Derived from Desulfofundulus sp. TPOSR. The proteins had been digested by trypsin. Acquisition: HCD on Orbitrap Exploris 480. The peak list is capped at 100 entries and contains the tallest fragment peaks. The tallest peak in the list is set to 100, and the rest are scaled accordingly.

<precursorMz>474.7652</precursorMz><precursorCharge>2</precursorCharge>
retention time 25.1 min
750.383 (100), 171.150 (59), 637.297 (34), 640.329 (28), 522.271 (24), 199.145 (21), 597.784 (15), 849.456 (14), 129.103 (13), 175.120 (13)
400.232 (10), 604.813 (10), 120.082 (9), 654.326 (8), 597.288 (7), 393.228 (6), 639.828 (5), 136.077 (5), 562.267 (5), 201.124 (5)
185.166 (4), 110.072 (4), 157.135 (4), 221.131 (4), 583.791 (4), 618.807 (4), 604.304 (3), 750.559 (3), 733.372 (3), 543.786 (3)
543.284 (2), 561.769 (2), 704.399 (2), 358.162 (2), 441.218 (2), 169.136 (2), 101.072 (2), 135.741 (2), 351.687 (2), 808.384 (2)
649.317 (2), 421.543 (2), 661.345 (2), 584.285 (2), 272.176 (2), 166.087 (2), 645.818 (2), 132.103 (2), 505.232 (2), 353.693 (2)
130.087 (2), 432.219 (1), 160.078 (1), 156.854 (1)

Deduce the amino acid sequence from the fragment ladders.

Charge 2+ and m/z 474.7652 put the neutral mass of the precursor at 947.516 Da.

For the y series, read from the C-terminus and start from water plus a proton (19.018):
y1 175.120: +156.102 = R
y3 393.228: +218.108 = a gap that may be A + F (this step gives no order)
y4 522.271: +129.043 = E
y5 637.297: +115.026 = D
y6 750.383: +113.086 = L/I
y7 849.456: +99.073 = V
Subtract the last y ion from the whole peptide (MH+): 99.07 = V

Together the steps give VVLDE[218.108 Da]R, with each open stretch written as its mass. L is written for L/I.

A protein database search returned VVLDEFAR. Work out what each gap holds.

The gap of 218.108 is FA, calculated 218.106.
Peptide mass: 947.508 Da (calculated).

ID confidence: near certain
Annotation:
750.383,y6+
171.150,a2+
637.297,y5+
522.271,y4+
199.145,b2+
849.456,y7+
175.120,y1+
120.082,imm(F)
393.228,y3+
358.162,int. LDE
505.232,int. LDEF